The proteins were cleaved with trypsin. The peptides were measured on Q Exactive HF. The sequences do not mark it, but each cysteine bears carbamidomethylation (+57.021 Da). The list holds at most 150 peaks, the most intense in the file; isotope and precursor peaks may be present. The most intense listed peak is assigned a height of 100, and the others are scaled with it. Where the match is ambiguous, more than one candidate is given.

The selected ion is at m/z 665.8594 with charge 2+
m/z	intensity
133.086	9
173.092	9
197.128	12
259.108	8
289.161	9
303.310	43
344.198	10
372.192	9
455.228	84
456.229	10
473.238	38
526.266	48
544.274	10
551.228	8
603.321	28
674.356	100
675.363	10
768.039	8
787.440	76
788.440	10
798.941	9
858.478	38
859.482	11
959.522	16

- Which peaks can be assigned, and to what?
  [(289.161, "y(2) +NR"), (603.321, "y(5) +NSL"), (674.356, "y(6) +A"), (787.440, "y(7) +L"), (858.478, "y(8) +A"), (959.522, "y(9) +T"), (259.108, "b(2) +(pyro)-QF"), (372.192, "b(3) +I"), (473.238, "b(4) +T"), (544.274, "b(5) +A"), (455.228, "b(4)-H2O"), (526.266, "b(5)-H2O"), (344.198, "a(3)"), (173.092, "int. TA"), (456.229, "b(4)-H2O isotope"), (675.363, "y(6) isotope"), (788.440, "y(7) isotope"), (859.482, "y(8) isotope")]

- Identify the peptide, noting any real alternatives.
  (pyro)-QFITALANSLNR
Posterior probability: 99%

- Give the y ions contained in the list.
  y2, y5, y6, y7, y8 and y9.